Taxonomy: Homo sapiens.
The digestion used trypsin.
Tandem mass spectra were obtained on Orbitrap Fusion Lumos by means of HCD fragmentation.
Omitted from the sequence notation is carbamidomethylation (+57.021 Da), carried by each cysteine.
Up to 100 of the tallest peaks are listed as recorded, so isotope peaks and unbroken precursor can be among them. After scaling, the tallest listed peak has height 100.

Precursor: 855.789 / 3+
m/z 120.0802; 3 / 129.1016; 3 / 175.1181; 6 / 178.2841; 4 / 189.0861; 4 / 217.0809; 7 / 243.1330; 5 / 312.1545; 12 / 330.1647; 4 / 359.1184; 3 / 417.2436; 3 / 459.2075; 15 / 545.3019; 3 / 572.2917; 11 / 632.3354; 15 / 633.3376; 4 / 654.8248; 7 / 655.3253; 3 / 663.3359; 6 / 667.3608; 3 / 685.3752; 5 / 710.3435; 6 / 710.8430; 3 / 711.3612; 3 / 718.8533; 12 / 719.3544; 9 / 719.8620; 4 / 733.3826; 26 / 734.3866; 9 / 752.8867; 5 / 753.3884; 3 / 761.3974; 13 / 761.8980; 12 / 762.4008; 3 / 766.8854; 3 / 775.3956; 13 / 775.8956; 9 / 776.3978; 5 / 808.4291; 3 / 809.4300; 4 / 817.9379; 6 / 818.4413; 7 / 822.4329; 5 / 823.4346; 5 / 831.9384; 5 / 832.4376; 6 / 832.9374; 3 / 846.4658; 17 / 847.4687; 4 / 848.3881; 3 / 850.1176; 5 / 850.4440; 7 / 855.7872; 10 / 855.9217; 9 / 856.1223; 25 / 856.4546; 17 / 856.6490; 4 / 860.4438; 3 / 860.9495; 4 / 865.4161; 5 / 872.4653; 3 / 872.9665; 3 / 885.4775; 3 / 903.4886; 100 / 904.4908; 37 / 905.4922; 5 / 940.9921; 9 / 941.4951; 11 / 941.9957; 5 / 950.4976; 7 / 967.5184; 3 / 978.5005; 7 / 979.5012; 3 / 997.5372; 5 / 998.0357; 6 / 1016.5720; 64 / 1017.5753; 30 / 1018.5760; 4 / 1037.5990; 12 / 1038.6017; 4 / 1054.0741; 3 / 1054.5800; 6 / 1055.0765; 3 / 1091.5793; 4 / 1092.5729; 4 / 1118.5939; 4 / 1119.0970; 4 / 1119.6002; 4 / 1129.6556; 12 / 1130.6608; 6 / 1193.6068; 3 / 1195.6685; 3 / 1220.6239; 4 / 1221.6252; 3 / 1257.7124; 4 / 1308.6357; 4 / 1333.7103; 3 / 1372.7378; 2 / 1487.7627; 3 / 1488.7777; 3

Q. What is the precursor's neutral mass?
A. Using (m/z − 1.00728) × 3, the mass is 2564.345 Da.

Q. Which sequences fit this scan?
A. DTLELLHQKDDQILGLTSQLER, very high

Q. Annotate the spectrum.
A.
175.1181	y1
417.2436	y3
545.3019	y4
632.3354	y5
733.3826	y6
846.4658	y7
903.4886	y8
1016.5720	y9
1129.6556	y10
1257.7124	y11
1372.7378	y12
1487.7627	y13
808.4291	y14++
872.4653	y15++
940.9921	y16++
997.5372	y17++
1054.0741	y18++
1118.5939	y19++
217.0809	b2
330.1647	b3
459.2075	b4
572.2917	b5
685.3752	b6
822.4329	b7
950.4976	b8
1193.6068	b10
1308.6357	b11
654.8248	b11++
718.8533	b12++
775.3956	b13++
831.9384	b14++
860.4438	b15++
967.5184	b17++
885.4775	y8-H2O
312.1545	b3-H2O
667.3608	b6-H2O
710.3435	b12-NH3++
766.8854	b13-NH3++
189.0861	a2
850.1176	prec-NH3+++
855.7872	prec+++
243.1330	internal LE
359.1184	internal DDQ
633.3376	y5 iso1
655.3253	b11++ iso1
710.8430	b12-NH3++ iso1
719.3544	b12++ iso1
719.8620	b12++ iso2
734.3866	y6 iso1
775.8956	b13++ iso1
776.3978	b13++ iso2
823.4346	b7 iso1
832.4376	b14++ iso1
832.9374	b14++ iso2
847.4687	y7 iso1
856.1223	prec+++ iso1
856.4546	prec+++ iso2
860.9495	b15++ iso1
872.9665	y15++ iso1
904.4908	y8 iso1
905.4922	y8 iso2
941.4951	y16++ iso1
941.9957	y16++ iso2
998.0357	y17++ iso1
1017.5753	y9 iso1
1018.5760	y9 iso2
1119.0970	y19++ iso1
1119.6002	y19++ iso2
1130.6608	y10 iso1
1488.7777	y13 iso1

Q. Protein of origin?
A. TBC1 domain family member 2B (TBC1D2B, Q9UPU7), residues 393 to 414.

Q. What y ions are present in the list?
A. y1, y3, y4, y5, y6, y7, y8, y9, y10, y11, y12, y13, y14, y15, y16, y17, y18 and y19.

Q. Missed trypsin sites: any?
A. 1, namely after K9.